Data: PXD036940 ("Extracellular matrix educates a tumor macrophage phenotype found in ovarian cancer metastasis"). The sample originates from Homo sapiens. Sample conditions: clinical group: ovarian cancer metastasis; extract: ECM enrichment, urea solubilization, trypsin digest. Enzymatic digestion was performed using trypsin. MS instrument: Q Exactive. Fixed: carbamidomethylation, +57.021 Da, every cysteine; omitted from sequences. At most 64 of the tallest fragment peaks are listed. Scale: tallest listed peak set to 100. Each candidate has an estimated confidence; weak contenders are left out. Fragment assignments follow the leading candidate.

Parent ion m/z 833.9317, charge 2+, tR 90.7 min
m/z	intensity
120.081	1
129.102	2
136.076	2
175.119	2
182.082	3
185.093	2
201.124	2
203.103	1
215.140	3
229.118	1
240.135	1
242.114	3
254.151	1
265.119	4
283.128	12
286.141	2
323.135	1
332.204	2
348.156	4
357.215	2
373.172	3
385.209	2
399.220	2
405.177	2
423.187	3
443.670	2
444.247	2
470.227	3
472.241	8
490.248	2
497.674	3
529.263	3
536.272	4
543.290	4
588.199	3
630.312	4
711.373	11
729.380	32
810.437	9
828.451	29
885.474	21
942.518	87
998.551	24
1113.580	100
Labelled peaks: 136.076: imm(Y), 182.082: y1+, 185.093: int. TT-H2O, 201.124: int. TV, 203.103: int. TT, 229.118: int. ID, 240.135: b2-H2O+, 265.119: y2-H2O+, 283.128: y2+, 286.141: int. GID, 357.215: int. VGTV, 373.172: b3+, 385.209: int. VGID, 423.187: y4-H2O+, 444.247: a4+, 472.241: b4+, 529.263: b5+, 536.272: y5-H2O+, 630.312: b6+, 711.373: b7-H2O+, 729.380: b7+, 810.437: b8-H2O+, 828.451: b8+, 885.474: b9+, 998.551: b10+, 1113.580: b11+
Likeliest peptide: KEDVGTVVGIDLGTTY
Estimated probability: 99%
Also possible: nothing close
PTMs: none | Formula: C73H119N17O27 | Matched intensity: 70% | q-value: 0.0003 | Precursor neutral mass: 1665.849 Da | Specificity: one end was not made by the enzyme